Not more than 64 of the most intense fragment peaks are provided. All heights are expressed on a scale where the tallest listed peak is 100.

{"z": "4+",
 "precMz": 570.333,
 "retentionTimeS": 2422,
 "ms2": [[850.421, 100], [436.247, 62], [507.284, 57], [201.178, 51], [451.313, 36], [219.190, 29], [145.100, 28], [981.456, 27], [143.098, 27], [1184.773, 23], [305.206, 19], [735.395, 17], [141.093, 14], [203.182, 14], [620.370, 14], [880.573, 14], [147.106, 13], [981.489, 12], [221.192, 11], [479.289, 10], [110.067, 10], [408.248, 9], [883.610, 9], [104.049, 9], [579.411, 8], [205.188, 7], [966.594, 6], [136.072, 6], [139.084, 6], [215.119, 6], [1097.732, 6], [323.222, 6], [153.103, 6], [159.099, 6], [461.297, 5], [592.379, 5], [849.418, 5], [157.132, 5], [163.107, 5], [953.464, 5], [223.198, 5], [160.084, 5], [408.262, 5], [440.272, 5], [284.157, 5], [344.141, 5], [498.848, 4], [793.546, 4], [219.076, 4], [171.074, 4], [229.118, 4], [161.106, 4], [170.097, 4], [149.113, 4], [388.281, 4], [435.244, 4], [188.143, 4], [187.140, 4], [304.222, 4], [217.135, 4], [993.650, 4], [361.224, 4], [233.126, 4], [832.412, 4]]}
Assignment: [iTRAQ8plex]-MALDDMISTLK[iTRAQ8plex]K[iTRAQ8plex] (prob. 99%)
Elemental formula: C79[13C]21H176N23[15N]3O28S2; Calculated mass: 2277.3204 Da; Bond coverage: 11 of 11; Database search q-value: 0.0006; Protein's organism: Mus musculus
Interpreted peaks: 451.313 y1, 883.610 y2, 498.848 y3^2+, 1097.732 y4, 1184.773 y5, 436.247 b1, 507.284 b2, 620.370 b3, 735.395 b4, 850.421 b5, 981.456 b6, 832.412 b5-18, 408.248 a1, 479.289 a2, 592.379 a3, 953.464 a6, 344.141 int(LDD), 104.049 immonium M, 305.206 intact tag

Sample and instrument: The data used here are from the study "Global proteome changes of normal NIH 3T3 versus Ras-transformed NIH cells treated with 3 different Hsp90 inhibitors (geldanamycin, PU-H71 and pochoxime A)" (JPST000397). The sample was taken from Mus musculus. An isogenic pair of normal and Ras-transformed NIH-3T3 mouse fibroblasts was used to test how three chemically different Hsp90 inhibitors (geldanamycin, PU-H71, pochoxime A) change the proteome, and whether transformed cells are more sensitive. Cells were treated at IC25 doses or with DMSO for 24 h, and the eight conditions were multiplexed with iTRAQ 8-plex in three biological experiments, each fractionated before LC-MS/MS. Proteolysis: trypsin. Instrument of acquisition: TripleTOF 5600.